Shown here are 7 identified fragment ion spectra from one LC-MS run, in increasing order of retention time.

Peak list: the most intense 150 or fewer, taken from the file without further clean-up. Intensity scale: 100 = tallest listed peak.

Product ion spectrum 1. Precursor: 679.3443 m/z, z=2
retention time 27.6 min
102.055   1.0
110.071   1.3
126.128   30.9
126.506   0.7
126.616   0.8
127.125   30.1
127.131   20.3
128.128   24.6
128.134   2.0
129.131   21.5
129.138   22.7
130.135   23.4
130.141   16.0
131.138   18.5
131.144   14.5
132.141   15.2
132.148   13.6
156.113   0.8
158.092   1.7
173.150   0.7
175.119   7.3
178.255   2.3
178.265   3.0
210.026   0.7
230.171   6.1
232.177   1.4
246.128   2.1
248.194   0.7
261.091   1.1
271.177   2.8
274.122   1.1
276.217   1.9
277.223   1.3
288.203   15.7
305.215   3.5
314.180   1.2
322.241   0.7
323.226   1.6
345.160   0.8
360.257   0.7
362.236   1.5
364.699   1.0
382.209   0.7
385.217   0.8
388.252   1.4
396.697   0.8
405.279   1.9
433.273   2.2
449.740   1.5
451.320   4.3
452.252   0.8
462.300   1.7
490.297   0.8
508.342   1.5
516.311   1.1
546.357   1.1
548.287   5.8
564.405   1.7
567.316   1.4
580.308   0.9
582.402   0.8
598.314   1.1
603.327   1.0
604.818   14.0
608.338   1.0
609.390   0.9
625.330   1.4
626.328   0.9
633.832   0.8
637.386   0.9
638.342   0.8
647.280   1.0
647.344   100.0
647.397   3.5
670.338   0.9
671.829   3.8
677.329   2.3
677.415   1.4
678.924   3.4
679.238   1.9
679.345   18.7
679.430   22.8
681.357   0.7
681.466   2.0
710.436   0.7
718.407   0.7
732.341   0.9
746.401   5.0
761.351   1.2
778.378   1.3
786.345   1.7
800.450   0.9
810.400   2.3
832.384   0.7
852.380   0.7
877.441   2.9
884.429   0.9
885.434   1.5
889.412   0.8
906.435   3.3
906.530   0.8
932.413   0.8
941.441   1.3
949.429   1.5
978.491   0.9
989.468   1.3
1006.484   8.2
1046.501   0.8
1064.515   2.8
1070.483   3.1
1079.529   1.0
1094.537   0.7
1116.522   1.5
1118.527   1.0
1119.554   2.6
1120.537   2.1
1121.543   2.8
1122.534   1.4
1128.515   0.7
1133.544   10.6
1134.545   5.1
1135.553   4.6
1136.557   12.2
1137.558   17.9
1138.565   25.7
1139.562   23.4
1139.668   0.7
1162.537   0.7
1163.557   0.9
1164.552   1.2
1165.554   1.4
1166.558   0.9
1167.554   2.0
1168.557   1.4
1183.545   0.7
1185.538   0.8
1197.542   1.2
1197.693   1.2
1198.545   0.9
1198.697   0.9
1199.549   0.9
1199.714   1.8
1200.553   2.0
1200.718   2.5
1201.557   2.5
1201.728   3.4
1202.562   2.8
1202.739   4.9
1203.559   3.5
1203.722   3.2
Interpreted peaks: y1 = 175.12, y2 = 288.20, y4 = 548.29, y5 = 677.33, y6 = 778.38, y7 = 906.44, b1 = 452.25, b2 = 580.31, b3 = 681.36, b4 = 810.40, b5 = 941.44, b6 = 1070.48, y1-NH3 = 158.09, y2-NH3 = 271.18, y6-NH3 = 761.35, y7-NH3 = 889.41, b2-CH4SO = 516.31, b4-CH4SO = 746.40, b5-CH4SO = 877.44, b6-CH4SO = 1006.48, b7-H2O = 1165.55, prec-CH4SO²⁺ = 647.34, prec-H2O²⁺ = 670.34, prec²⁺ = 679.35, imm E = 102.06, cleaved tag = 305.22, reporter ion = 126.13, reporter ion = 127.13, reporter ion = 127.13, reporter ion = 128.13, reporter ion = 128.13, reporter ion = 129.13, reporter ion = 129.14, reporter ion = 130.14, reporter ion = 130.14, reporter ion = 131.14, reporter ion = 131.14, reporter ion = 132.14, reporter ion = 132.15, b7-H2O isotope = 1166.56
Sequence: (tmtpro)-M(ox)QTEMELR
How sure: 90%
Modified residues: a TMTpro tag on the N-terminus and oxidation on M1 | Molecular formula: C49[13C]7H97N13[15N]2O19S2 | Calculated mass: 1356.6702 Da | Matched intensity: 61% | Order not shown by the fragments: none

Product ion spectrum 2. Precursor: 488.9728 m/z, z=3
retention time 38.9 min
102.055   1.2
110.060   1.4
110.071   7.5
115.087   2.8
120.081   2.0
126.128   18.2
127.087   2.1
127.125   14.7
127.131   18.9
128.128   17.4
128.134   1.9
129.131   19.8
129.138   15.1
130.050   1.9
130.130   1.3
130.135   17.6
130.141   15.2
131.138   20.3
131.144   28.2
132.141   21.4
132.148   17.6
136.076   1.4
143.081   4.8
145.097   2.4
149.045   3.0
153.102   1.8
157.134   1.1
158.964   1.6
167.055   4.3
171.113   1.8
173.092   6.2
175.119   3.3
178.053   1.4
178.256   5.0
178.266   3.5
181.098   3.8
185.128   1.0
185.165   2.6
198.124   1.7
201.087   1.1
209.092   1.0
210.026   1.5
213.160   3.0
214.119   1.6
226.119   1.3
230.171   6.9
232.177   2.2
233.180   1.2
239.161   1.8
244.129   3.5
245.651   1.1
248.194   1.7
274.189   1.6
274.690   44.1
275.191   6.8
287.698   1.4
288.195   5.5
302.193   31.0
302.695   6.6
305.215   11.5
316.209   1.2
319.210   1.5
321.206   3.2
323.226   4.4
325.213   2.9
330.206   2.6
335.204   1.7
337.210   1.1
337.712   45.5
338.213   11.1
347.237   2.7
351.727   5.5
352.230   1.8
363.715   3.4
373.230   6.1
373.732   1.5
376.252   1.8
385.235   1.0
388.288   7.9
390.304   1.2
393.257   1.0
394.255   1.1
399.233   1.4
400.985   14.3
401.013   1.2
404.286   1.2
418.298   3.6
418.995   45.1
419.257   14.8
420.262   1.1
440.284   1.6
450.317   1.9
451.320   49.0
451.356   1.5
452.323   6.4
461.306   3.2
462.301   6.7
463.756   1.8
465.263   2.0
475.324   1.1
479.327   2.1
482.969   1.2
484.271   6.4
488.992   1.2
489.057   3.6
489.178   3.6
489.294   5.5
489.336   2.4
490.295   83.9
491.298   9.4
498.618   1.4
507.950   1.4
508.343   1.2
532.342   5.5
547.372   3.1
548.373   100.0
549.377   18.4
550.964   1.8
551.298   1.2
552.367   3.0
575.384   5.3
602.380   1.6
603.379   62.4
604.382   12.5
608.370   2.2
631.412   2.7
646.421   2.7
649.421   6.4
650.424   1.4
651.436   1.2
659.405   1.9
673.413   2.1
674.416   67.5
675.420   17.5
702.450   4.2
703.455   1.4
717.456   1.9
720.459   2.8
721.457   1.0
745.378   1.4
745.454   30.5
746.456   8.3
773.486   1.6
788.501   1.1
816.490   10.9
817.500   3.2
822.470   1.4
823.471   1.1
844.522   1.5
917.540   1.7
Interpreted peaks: y1 = 451.32, y2 = 548.37, y2²⁺ = 274.69, y3 = 649.42, y3²⁺ = 325.21, y4 = 720.46, b1 = 419.26, b3 = 603.38, b4 = 674.42, b5 = 745.45, b6 = 816.49, b7 = 917.54, y3-H2O = 631.41, y3-H2O²⁺ = 316.21, y4-H2O = 702.45, y4-H2O²⁺ = 351.73, y5-H2O = 773.49, y6-H2O = 844.52, a2 = 462.30, a3 = 575.38, a4 = 646.42, a5 = 717.46, prec-H2O³⁺ = 482.97, internal-AA-CO = 115.09, internal-AA = 143.08, internal-AT-CO = 145.10, internal-AL-CO = 157.13, internal-AT = 173.09, internal-AL = 185.13, internal-AAA = 214.12, internal-AAT-H2O = 226.12, internal-AAT = 244.13, cleaved tag = 305.22, reporter ion = 126.13, reporter ion = 127.13, reporter ion = 127.13, reporter ion = 128.13, reporter ion = 128.13, reporter ion = 129.13, reporter ion = 129.14, reporter ion = 130.13, reporter ion = 130.14, reporter ion = 130.14, reporter ion = 131.14, reporter ion = 131.14, reporter ion = 132.14, reporter ion = 132.15, y2²⁺ isotope = 275.19, y4-H2O²⁺ isotope = 352.23, b1 isotope = 420.26, y1 isotope = 452.32, y2 isotope = 549.38, b3 isotope = 604.38, y3 isotope = 650.42, b4 isotope = 675.42, y4-H2O isotope = 703.46, y4 isotope = 721.46, b5 isotope = 746.46, b6 isotope = 817.50
Sequence: (tmtpro)-NALAAATPK(tmtpro)
How sure: 98%
Modified residues: a TMTpro tag on the N-terminus and a TMTpro tag on K9 | Molecular formula: C53[13C]14H115N13[15N]4O18 | Calculated mass: 1463.8957 Da | Matched intensity: 63% | Order not shown by the fragments: A2-L3

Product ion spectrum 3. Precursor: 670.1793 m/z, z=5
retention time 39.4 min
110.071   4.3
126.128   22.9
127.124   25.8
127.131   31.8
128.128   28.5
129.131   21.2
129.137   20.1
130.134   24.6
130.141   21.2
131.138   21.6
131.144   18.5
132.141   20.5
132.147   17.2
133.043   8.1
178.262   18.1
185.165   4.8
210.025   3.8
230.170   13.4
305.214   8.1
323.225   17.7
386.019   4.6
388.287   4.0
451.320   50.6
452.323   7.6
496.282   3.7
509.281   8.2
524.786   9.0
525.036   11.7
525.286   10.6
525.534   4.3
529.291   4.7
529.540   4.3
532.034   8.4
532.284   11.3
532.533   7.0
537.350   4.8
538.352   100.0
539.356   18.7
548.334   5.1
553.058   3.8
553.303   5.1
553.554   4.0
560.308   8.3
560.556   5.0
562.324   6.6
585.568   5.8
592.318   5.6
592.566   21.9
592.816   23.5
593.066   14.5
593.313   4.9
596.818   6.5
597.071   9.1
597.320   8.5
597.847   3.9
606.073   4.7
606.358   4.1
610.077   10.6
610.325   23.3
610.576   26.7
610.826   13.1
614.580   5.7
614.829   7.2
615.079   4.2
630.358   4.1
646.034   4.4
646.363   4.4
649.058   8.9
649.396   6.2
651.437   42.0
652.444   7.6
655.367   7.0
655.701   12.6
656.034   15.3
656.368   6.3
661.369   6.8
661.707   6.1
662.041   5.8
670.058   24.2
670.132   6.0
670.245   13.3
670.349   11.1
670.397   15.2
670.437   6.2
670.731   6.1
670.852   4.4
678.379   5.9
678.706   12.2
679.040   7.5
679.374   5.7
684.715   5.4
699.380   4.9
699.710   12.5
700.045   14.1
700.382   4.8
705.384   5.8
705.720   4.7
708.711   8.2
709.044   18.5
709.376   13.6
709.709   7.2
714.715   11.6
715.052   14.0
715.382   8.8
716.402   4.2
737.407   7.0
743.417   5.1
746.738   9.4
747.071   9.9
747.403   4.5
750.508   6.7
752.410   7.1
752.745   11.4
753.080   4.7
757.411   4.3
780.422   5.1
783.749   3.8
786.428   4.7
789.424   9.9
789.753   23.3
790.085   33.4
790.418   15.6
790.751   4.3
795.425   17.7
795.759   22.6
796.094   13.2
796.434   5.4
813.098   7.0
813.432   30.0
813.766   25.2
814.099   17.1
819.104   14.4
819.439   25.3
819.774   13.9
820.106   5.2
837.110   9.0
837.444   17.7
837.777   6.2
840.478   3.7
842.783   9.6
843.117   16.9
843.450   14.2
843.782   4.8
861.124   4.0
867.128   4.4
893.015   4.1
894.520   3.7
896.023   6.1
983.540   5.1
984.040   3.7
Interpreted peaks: y1 = 451.32, y2 = 538.35, y3 = 651.44, y4 = 750.51, b9²⁺ = 606.36, b14²⁺ = 894.52, b16³⁺ = 661.37, b17³⁺ = 714.72, b18³⁺ = 752.41, b19³⁺ = 795.43, b20³⁺ = 819.10, b21³⁺ = 842.78, b8-NH3²⁺ = 562.32, b9-NH3²⁺ = 597.85, imm H = 110.07, imm C(cam) = 133.04, cleaved tag = 305.21, reporter ion = 126.13, reporter ion = 127.12, reporter ion = 127.13, reporter ion = 128.13, reporter ion = 129.13, reporter ion = 129.14, reporter ion = 130.13, reporter ion = 130.14, reporter ion = 131.14, reporter ion = 131.14, reporter ion = 132.14, reporter ion = 132.15, y1 isotope = 452.32, y2 isotope = 539.36, y3 isotope = 652.44, b16³⁺ isotope = 661.71, b16³⁺ 2nd isotope = 662.04, b17³⁺ isotope = 715.05, b17³⁺ 2nd isotope = 715.38, b18³⁺ isotope = 752.75, b18³⁺ 2nd isotope = 753.08, b19³⁺ isotope = 795.76, b19³⁺ 2nd isotope = 796.09, b19³⁺ 3rd isotope = 796.43, b20³⁺ isotope = 819.44, b20³⁺ 2nd isotope = 819.77, b20³⁺ 3rd isotope = 820.11, b21³⁺ isotope = 843.12, b21³⁺ 2nd isotope = 843.45, b21³⁺ 3rd isotope = 843.78
Sequence: (tmtpro)-QGTHITVVAHSRPVGHC(cam)LEAAAVLSK(tmtpro)
How sure: 90%
Modified residues: a TMTpro tag on the N-terminus, carbamidomethylation on C17 and a TMTpro tag on K26 | Molecular formula: C134[13C]14H246N40[15N]4O41S | Calculated mass: 3345.8589 Da | Matched intensity: 45% | Order not shown by the fragments: Q1-A9, H10-V14, G15-H16

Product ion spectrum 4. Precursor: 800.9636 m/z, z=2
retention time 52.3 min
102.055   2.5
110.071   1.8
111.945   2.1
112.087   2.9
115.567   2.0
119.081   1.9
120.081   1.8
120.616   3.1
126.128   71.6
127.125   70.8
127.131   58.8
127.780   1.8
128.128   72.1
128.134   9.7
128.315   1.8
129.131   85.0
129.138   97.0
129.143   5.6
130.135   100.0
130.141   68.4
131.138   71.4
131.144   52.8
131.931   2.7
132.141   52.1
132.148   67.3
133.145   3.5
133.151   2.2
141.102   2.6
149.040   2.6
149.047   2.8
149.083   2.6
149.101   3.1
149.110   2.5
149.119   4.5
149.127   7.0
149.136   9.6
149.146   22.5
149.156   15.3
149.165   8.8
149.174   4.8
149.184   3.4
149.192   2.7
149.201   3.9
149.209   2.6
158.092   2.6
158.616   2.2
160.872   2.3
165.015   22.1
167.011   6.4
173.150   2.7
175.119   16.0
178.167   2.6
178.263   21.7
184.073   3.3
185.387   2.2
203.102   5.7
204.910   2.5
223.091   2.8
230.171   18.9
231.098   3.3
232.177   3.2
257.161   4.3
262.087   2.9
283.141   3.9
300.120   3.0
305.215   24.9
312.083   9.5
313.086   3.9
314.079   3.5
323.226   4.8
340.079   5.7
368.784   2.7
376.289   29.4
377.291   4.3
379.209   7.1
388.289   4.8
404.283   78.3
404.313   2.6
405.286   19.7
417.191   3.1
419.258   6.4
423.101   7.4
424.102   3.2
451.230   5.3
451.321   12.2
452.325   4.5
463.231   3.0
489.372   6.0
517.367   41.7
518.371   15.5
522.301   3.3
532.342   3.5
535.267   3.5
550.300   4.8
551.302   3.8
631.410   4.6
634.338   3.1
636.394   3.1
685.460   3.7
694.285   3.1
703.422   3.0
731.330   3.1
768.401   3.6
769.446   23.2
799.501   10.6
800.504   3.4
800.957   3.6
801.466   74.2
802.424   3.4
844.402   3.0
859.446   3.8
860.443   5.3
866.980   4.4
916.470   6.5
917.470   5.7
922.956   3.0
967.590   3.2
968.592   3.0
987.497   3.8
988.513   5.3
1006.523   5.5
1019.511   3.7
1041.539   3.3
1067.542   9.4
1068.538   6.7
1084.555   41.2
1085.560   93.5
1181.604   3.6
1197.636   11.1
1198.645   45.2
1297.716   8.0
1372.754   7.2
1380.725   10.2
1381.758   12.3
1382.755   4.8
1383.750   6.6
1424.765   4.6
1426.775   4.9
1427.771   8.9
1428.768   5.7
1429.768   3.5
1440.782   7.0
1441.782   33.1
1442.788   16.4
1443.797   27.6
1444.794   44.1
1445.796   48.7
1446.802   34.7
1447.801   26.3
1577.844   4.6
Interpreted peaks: y1 = 175.12, y4 = 535.27, y5 = 634.34, y8 = 859.45, y9 = 916.47, y10 = 987.50, y11 = 1084.56, y12 = 1197.64, b1 = 404.28, b2 = 517.37, b4 = 685.46, b8 = 967.59, y1-NH3 = 158.09, y2-NH3 = 257.16, y3-NH3 = 417.19, y11-NH3 = 1067.54, a1 = 376.29, a2 = 489.37, prec²⁺ = 800.96, internal-PAGG = 283.14, internal-PAGGPA = 451.23, imm R-NH3 = 112.09, cleaved tag = 305.22, reporter ion = 126.13, reporter ion = 127.13, reporter ion = 127.13, reporter ion = 128.13, reporter ion = 128.13, reporter ion = 129.13, reporter ion = 129.14, reporter ion = 129.14, reporter ion = 130.14, reporter ion = 130.14, reporter ion = 131.14, reporter ion = 131.14, reporter ion = 132.14, reporter ion = 132.15, reporter ion = 133.15, reporter ion = 133.15, a1 isotope = 377.29, b1 isotope = 405.29, b2 isotope = 518.37, y9 isotope = 917.47, b8 isotope = 968.59, y11-NH3 isotope = 1068.54
Sequence: (tmtpro)-VLPAGGPAVTC(cam)VR
How sure: 99%
Modified residues: a TMTpro tag on the N-terminus and carbamidomethylation on C11 | Molecular formula: C64[13C]7H122N18[15N]2O19S | Calculated mass: 1599.9091 Da | Matched intensity: 57% | Order not shown by the fragments: G6-A8, T10-V12

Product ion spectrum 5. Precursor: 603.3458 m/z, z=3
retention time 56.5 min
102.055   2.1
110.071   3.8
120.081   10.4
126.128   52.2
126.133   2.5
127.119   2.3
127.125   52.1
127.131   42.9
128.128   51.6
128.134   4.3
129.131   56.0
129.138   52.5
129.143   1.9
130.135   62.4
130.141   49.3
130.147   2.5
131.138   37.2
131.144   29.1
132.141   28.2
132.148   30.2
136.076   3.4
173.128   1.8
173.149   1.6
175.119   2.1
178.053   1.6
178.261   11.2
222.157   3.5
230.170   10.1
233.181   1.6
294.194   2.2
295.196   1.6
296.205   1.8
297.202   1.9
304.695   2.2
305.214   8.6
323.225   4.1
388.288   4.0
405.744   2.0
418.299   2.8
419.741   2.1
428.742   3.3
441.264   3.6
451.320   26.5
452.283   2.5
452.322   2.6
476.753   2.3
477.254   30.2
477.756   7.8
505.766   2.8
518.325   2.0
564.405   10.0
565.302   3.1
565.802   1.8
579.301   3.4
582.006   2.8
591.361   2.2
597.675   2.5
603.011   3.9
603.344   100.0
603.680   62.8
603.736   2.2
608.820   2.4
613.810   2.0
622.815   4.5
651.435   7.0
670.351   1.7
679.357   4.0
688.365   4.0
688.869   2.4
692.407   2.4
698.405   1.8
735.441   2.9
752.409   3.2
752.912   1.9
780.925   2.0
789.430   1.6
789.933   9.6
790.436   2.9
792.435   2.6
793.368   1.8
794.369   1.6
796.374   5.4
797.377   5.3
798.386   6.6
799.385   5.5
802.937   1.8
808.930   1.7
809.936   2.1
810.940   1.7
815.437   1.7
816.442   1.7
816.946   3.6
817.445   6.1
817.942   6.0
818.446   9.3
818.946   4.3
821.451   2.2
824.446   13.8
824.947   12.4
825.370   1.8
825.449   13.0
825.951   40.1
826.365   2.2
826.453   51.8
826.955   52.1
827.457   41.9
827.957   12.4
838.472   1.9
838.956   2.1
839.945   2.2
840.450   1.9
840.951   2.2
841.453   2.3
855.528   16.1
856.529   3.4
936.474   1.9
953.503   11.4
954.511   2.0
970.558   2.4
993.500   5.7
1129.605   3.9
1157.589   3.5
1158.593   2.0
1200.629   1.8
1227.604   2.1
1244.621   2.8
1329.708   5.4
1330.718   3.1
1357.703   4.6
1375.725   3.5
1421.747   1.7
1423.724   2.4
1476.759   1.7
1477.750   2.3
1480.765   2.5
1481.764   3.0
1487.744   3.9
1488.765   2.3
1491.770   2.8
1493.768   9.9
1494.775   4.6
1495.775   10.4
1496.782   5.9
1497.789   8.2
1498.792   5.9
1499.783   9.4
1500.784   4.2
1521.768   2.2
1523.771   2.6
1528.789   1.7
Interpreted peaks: y1 = 451.32, y2 = 564.41, y3 = 651.44, y5 = 855.53, y6 = 970.56, b1 = 452.28, b2²⁺ = 304.70, b4 = 838.47, b4²⁺ = 419.74, b5 = 953.50, b5²⁺ = 477.25, b6²⁺ = 505.77, b7 = 1157.59, b7²⁺ = 579.30, b8 = 1244.62, b8²⁺ = 622.82, b9 = 1357.70, b9²⁺ = 679.36, b2-NH3 = 591.36, b3-NH3 = 692.41, b4-NH3 = 821.45, b5-NH3 = 936.47, b6-NH3 = 993.50, b8-NH3 = 1227.60, b8-H2O²⁺ = 613.81, b9-H2O²⁺ = 670.35, a9 = 1329.71, prec-NH3³⁺ = 597.68, prec³⁺ = 603.34, imm E = 102.06, imm F = 120.08, cleaved tag = 305.21, reporter ion = 126.13, reporter ion = 126.13, reporter ion = 127.12, reporter ion = 127.13, reporter ion = 127.13, reporter ion = 128.13, reporter ion = 128.13, reporter ion = 129.13, reporter ion = 129.14, reporter ion = 129.14, reporter ion = 130.14, reporter ion = 130.14, reporter ion = 130.15, reporter ion = 131.14, reporter ion = 131.14, reporter ion = 132.14, reporter ion = 132.15, y1 isotope = 452.32, b5²⁺ isotope = 477.76, prec³⁺ isotope = 603.68, y5 isotope = 856.53, b5 isotope = 954.51, b7 isotope = 1158.59, a9 isotope = 1330.72
Sequence: (tmtpro)-FRTEDGFSLK(tmtpro)
How sure: 99%
Modified residues: a TMTpro tag on the N-terminus and a TMTpro tag on K10 | Molecular formula: C70[13C]14H132N16[15N]4O23 | Calculated mass: 1807.0125 Da | Matched intensity: 63% | Order not shown by the fragments: T3-E4

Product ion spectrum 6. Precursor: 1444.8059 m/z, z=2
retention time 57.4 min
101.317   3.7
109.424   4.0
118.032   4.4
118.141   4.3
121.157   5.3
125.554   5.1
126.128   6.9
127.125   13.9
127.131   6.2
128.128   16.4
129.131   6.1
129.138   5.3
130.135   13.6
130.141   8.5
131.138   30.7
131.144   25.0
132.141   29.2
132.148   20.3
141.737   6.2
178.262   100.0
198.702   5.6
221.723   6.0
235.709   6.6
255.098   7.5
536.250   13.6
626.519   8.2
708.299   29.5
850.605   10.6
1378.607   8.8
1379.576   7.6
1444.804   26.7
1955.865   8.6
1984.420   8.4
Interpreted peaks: y4 = 536.25, y6 = 708.30, y12 = 1378.61, b2 = 850.61, prec²⁺ = 1444.80, reporter ion = 126.13, reporter ion = 127.13, reporter ion = 127.13, reporter ion = 128.13, reporter ion = 129.13, reporter ion = 129.14, reporter ion = 130.14, reporter ion = 130.14, reporter ion = 131.14, reporter ion = 131.14, reporter ion = 132.14, reporter ion = 132.15
Sequence: (tmtpro)-IK(tmtpro)VEK(tmtpro)PVVEMDGDEMTR
How sure: 90%
Modified residues: a TMTpro tag on the N-terminus, a TMTpro tag on K2 and a TMTpro tag on K5 | Molecular formula: C107[13C]21H217N25[15N]6O38S2 | Calculated mass: 2887.5969 Da | Matched intensity: 59% | Order not shown by the fragments: I1-K2, V3-K5, P6-D11, G12-D13, E14-R17

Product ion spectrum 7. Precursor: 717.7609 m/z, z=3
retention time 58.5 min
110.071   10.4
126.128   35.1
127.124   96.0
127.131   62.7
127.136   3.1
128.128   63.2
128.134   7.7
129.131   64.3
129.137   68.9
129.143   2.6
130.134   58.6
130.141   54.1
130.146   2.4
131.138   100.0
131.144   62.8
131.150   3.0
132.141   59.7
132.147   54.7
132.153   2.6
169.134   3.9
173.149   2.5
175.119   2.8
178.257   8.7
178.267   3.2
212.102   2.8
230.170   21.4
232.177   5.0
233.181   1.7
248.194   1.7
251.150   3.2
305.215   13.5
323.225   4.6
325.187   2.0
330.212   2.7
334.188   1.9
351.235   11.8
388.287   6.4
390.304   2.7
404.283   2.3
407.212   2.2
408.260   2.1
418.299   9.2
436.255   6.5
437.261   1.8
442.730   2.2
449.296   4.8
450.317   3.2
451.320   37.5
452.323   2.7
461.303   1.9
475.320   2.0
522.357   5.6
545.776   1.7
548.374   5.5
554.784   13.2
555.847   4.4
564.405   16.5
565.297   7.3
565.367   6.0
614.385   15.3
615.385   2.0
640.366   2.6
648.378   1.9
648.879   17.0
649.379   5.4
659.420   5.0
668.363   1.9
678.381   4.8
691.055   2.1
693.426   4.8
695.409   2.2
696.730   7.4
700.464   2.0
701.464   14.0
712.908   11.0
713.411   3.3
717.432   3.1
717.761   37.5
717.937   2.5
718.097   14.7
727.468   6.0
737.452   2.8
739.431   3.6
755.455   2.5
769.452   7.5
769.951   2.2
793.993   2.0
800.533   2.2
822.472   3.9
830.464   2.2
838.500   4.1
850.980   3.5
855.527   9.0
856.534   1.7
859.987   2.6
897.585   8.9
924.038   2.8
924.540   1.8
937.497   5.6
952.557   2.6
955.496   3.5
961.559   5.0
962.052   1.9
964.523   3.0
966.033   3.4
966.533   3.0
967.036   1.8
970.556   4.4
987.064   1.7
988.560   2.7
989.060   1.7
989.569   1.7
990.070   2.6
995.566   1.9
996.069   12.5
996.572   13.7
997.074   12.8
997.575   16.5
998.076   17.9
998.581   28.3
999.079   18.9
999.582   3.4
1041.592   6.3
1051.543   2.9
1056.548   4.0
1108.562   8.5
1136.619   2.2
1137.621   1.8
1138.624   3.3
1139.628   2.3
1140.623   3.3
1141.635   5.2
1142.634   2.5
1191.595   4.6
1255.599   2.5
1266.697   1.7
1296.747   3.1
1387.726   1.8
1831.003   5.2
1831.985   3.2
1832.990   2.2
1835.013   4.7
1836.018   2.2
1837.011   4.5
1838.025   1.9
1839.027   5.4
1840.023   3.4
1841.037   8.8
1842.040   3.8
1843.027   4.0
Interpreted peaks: y1 = 451.32, y2 = 614.39, y3 = 727.47, y4 = 855.53, y5 = 970.56, y6 = 1041.59, y7²⁺ = 737.45, y8²⁺ = 793.99, b1 = 436.26, b2 = 565.30, b3 = 678.38, b4²⁺ = 555.85, b6 = 1296.75, b6²⁺ = 648.88, b7²⁺ = 712.91, b8²⁺ = 769.45, b9²⁺ = 850.98, y4-NH3 = 838.50, b6-NH3²⁺ = 640.37, a1 = 408.26, prec³⁺ = 717.76, cleaved tag = 305.22, reporter ion = 126.13, reporter ion = 127.12, reporter ion = 127.13, reporter ion = 127.14, reporter ion = 128.13, reporter ion = 128.13, reporter ion = 129.13, reporter ion = 129.14, reporter ion = 129.14, reporter ion = 130.13, reporter ion = 130.14, reporter ion = 130.15, reporter ion = 131.14, reporter ion = 131.14, reporter ion = 131.15, reporter ion = 132.14, reporter ion = 132.15, reporter ion = 132.15, b1 isotope = 437.26, y1 isotope = 452.32, y2 isotope = 615.39, b6²⁺ isotope = 649.38, b7²⁺ isotope = 713.41, prec³⁺ isotope = 718.10, b8²⁺ isotope = 769.95, y4 isotope = 856.53
Sequence: (tmtpro)-MELK(tmtpro)ADQLYK(tmtpro)
How sure: 99%
Modified residues: a TMTpro tag on the N-terminus, a TMTpro tag on K4 and a TMTpro tag on K10 | Molecular formula: C79[13C]21H166N16[15N]6O26S | Calculated mass: 2150.2591 Da | Matched intensity: 67% | Order not shown by the fragments: none
Apparently also in the isolation window: (tmtpro)-LFQEDNGM(ox)PVHLK(tmtpro) (3+, m/z 718.06): y2 = 564.41, b2 = 565.37, b3 = 693.43, y3 = 701.46, y4 = 800.53, b4 = 822.47, y5 = 897.59, b5 = 937.50, b6 = 1051.54, b7 = 1108.56, b8 = 1255.60

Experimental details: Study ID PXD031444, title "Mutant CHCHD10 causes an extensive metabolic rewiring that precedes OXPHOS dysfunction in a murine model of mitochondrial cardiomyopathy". The origin of the sample is Mus musculus. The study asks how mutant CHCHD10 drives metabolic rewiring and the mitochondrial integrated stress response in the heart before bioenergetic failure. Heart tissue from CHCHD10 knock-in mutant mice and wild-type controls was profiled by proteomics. Recorded for this sample: material: heart. Digestion enzyme: trypsin. The mass spectrometer used was Orbitrap Fusion Lumos, with HCD as the fragmentation method.